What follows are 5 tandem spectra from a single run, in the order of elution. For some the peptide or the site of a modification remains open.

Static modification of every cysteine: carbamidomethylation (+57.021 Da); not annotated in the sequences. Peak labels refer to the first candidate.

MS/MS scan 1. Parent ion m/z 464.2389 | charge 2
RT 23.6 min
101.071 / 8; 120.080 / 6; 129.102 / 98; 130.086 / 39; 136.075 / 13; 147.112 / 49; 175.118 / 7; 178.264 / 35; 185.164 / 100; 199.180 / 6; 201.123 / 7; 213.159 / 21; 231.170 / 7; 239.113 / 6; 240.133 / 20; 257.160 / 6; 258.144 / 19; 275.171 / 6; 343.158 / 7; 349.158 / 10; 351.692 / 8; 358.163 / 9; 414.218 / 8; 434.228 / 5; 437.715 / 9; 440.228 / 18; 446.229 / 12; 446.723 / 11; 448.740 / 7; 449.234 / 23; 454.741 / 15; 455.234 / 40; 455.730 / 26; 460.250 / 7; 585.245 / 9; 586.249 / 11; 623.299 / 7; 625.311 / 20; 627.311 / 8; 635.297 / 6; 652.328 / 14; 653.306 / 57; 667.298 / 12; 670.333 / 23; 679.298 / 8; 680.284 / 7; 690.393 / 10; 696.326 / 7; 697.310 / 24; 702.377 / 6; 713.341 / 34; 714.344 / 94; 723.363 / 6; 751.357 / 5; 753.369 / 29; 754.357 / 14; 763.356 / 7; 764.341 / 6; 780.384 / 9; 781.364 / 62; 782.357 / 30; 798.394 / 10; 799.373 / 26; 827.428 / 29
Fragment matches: none
Candidate: no peptide assigned
Measured neutral mass: 926.463 Da

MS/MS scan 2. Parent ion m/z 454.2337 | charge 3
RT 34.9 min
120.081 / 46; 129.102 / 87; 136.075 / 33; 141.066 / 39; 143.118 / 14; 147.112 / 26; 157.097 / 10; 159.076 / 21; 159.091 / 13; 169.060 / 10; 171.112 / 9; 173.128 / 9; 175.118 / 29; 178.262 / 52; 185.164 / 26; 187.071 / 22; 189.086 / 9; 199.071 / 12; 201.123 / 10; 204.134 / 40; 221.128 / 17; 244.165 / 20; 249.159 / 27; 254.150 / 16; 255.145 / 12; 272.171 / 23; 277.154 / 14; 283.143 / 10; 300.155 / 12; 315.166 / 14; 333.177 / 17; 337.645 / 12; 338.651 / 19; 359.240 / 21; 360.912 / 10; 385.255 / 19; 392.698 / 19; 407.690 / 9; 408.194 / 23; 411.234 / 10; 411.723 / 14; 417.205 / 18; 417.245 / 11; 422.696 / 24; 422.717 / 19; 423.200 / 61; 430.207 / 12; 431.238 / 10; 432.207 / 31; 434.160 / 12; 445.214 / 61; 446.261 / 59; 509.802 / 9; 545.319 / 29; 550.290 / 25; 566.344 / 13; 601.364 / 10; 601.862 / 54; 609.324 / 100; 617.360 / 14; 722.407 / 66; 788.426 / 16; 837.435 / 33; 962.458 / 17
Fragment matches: none
Candidate: no peptide assigned
Measured neutral mass: 1359.679 Da

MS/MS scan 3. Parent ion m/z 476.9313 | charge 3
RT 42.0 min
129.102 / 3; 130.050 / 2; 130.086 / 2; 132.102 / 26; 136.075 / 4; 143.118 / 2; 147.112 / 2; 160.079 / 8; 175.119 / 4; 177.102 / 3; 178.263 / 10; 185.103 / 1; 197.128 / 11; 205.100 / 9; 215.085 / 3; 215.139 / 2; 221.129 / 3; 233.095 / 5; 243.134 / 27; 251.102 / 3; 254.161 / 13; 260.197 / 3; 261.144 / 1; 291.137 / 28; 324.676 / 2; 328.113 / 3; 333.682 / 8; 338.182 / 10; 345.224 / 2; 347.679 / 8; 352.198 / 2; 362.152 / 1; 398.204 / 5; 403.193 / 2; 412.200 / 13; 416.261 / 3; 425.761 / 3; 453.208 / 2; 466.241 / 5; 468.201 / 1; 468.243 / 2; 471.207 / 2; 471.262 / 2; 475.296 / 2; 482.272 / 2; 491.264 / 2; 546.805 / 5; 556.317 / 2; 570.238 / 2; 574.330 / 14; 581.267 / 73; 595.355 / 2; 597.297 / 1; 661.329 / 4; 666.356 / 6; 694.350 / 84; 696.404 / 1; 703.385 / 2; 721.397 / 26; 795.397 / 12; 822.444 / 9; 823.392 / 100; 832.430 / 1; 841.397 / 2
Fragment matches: none
Candidate: unidentified
Measured neutral mass: 1427.772 Da

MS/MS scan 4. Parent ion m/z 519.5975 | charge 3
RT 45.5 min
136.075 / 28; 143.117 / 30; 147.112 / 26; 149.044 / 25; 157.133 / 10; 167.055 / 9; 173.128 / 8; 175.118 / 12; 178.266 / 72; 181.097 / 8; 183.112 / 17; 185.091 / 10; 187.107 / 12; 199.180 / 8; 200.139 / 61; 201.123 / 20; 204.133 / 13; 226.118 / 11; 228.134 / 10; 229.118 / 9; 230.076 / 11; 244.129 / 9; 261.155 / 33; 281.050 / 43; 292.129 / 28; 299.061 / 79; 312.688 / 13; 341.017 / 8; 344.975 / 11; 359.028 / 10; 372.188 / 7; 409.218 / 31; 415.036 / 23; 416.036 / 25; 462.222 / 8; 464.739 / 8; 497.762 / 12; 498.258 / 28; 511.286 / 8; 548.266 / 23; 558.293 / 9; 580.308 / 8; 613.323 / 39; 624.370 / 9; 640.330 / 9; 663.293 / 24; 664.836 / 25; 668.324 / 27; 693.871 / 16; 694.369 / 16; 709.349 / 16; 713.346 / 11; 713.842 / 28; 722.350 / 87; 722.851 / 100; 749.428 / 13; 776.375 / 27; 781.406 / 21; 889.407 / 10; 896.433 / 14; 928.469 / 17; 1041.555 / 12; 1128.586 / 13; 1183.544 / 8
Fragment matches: 147.112 is y1 +K, 244.129 is y4^2 +DPQ, 558.293 is y5 +A, 201.123 is b2 +SL, 928.469 is b9, 183.112 is b2-18, 173.128 is a2
Candidate: SLSIPEDSVAADPQK (about even)
Measured neutral mass: 1555.771 Da

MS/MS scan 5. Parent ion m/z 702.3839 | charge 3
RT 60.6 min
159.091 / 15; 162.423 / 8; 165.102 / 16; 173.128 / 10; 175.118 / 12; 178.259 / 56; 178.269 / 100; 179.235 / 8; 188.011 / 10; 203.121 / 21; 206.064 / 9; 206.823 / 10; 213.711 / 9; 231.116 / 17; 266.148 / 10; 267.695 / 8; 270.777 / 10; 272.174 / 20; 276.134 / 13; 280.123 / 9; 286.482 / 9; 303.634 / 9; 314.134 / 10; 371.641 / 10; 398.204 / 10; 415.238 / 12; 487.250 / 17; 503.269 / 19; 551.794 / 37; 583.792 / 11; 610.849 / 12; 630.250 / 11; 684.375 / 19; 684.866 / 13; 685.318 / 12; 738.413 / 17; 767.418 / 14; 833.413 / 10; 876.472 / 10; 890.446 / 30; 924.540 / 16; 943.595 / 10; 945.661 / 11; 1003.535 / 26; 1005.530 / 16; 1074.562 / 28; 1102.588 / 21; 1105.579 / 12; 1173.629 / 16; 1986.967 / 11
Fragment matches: 1005.530 is y9, 503.269 is y9^2, 1102.588 is y10 +P, 551.794 is y10^2, 1173.629 is y11 +A, 684.375 is y13^2 +PP, 1003.535 is y20^2, 738.413 is b8, 266.148 is internal PAP
Candidate: VSAQALPAPPAPPGSQTFLQK (highly likely)
Modifications: none; Formula: C96H153N25O28; Measured neutral mass: 2104.130 Da

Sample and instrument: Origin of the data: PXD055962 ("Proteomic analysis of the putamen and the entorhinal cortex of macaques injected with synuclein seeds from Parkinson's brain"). Putamen and entorhinal cortex patches lysed in RIPA; 5 µg protein short SDS-PAGE, in-gel trypsin digestion, peptide extraction; label-free LC-MS/MS on Orbitrap Fusion Lumos. Conditions of this sample: organism: Papio (baboon). The digestion used trypsin. Instrument and fragmentation method: Orbitrap Fusion Lumos, HCD.